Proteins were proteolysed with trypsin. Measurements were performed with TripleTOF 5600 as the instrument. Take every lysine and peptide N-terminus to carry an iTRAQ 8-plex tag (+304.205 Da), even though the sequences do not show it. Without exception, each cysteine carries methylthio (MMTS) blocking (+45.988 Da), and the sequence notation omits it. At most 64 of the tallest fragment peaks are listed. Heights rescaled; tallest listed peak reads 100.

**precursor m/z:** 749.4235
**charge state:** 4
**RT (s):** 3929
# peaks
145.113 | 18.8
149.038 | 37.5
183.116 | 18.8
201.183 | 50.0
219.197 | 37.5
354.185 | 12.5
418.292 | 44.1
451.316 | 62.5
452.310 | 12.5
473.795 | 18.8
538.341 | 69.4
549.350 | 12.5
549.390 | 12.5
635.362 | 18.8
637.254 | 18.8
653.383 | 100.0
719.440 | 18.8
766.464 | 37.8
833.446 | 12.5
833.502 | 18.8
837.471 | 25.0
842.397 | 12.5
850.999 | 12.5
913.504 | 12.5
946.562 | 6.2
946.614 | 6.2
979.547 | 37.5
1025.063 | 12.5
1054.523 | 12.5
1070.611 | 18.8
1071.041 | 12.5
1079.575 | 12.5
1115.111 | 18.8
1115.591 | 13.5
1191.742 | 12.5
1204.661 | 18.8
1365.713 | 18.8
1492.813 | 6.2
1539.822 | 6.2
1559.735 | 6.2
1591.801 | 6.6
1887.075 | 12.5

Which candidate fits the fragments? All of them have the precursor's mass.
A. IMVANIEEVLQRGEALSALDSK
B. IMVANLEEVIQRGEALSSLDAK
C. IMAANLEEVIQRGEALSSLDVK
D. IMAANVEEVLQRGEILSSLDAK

Answer: A

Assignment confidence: 99%
Marked peaks: y1 at 451.316, y2 at 538.341, y3 at 653.383, y4 at 766.464, y16++ at 1025.063, b1 at 418.292, b4 at 719.440, b6 at 946.562, b8 at 1204.661, b12++ at 850.999, b15++ at 979.547, b17++ at 1079.575, b18++ at 1115.111, y3-H2O at 635.362, y13-H2O++ at 837.471, b17-H2O++ at 1070.611